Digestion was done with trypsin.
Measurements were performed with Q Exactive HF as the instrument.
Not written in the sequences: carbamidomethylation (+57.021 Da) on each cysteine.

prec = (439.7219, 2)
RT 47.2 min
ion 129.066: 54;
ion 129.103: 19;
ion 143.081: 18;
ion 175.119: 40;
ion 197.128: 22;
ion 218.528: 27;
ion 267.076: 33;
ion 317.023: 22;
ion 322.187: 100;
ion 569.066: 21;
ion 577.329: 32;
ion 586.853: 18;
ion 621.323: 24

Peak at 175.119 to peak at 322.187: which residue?
Difference 147.068, in line with phenylalanine (F) (residue mass 147.068).

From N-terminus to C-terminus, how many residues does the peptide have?
Length: 7 residues.

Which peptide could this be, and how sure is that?
QEDAIFR (prob. 0.90)

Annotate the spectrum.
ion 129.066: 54 ?;
ion 129.103: 19 ?;
ion 143.081: 18 ?;
ion 175.119: 40 y1+;
ion 197.128: 22 ?;
ion 218.528: 27 ?;
ion 267.076: 33 ?;
ion 317.023: 22 ?;
ion 322.187: 100 y2+;
ion 569.066: 21 ?;
ion 577.329: 32 ?;
ion 586.853: 18 ?;
ion 621.323: 24 y5+

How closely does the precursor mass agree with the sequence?
Taking 439.7220 as the calculated m/z, the error equals -0.2 ppm.

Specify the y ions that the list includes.
y1, y2 and y5.

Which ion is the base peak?
What appears at m/z 322.187 is y2+, namely the last 2 residues (FR), charge 1+.

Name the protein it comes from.
5'-3' exoribonuclease 2 (rat1, Q8TFZ1), residues 404 to 410.